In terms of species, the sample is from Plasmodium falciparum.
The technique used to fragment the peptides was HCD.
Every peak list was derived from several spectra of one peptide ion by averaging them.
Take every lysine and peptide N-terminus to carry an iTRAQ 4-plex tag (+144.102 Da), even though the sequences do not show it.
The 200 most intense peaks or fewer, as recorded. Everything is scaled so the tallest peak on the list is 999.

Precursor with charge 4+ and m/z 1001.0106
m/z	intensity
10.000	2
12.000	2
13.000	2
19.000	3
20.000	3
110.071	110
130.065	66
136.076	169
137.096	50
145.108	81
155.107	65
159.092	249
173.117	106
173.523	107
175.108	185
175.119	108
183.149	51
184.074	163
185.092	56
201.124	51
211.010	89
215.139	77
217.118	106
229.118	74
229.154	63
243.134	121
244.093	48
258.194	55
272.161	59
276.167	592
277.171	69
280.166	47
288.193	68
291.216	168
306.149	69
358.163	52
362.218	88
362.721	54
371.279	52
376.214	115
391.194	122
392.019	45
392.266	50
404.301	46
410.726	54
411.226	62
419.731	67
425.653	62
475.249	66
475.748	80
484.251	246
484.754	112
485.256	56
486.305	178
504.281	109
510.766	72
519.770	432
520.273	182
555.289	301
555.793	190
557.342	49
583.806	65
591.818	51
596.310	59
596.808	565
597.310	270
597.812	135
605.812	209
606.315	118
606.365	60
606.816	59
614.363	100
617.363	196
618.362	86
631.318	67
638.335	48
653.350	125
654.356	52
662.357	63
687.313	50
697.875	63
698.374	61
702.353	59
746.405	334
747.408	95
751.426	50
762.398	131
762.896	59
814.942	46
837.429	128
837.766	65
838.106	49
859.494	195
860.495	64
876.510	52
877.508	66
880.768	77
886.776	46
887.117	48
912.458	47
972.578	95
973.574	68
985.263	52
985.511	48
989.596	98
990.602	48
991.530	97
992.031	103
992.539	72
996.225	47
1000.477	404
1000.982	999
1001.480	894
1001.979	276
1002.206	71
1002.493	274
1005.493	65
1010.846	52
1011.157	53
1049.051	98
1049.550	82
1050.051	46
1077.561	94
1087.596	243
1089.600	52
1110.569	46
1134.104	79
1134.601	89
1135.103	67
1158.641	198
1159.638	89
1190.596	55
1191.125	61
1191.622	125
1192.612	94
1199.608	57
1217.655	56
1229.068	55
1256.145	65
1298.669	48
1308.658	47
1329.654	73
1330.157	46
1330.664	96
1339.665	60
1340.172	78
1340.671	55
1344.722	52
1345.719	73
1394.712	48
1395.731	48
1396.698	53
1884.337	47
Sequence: LIDAGHSEAATIAEWKDGLNEM(ox)WADLLELIDTR - 0.95
Mods: oxidation on M22
Calculated mass: 4000.0132 Da
Order taken from the database: W15-K16
Explained peaks: 110.071: imm H; 145.108: whole tag; 159.092: imm W; 175.119: y1; 201.124: int ID-CO; 215.139: int TI; 229.118: int ID; 243.134: int LE; 244.093: int NE; 258.194: b1; 276.167: y2; 277.171: y2 13C; 371.279: b2; 376.214: b6²⁺; 391.194: y3; 410.726: b7-H2O²⁺; 419.731: b7²⁺; 475.249: b8-H2O²⁺; 484.251: b8²⁺; 484.754: b8²⁺ 13C; 485.256: b8²⁺ 13C2; 486.305: b3; 504.281: y4; 510.766: b9-H2O²⁺; 519.770: b9²⁺; 520.273: b9²⁺ 13C; 555.289: b10²⁺; 555.793: b10²⁺ 13C; 557.342: b4; 596.808: b11-H2O²⁺; 597.310: b11-H2O²⁺ 13C; 597.812: b11-H2O²⁺ 13C2; 605.812: b11²⁺; 606.315: b11²⁺ 13C; 606.816: b11²⁺ 13C2; 614.363: b5; 617.363: y5; 618.362: y5 13C; 653.350: b12-H2O²⁺; 662.357: b12²⁺; 697.875: b13²⁺; 698.374: b13²⁺ 13C; 746.405: y6; 747.408: y6 13C; 751.426: b6; 762.398: b14²⁺; 762.896: b14²⁺ 13C; 837.429: b21³⁺; 837.766: b21³⁺ 13C; 838.106: b21³⁺ 13C2; 859.494: y7; 860.495: y7 13C; 972.578: y8; 973.574: y8 13C; 991.530: b16²⁺; 992.031: b16²⁺ 13C; 992.539: b16²⁺ 13C2; 1049.051: b17²⁺; 1049.550: b17²⁺ 13C; 1050.051: b17²⁺ 13C2; 1077.561: b18²⁺; 1087.596: y9; 1134.104: b19²⁺; 1134.601: b19²⁺ 13C; 1135.103: b19²⁺ 13C2; 1158.641: y10; 1159.638: y10 13C; 1191.125: b20²⁺; 1191.622: b20²⁺ 13C; 1330.664: y21-H2O²⁺; 1339.665: y21²⁺; 1340.172: y21²⁺ 13C; 1340.671: y21²⁺ 13C2; 1344.722: y11; 1345.719: y11 13C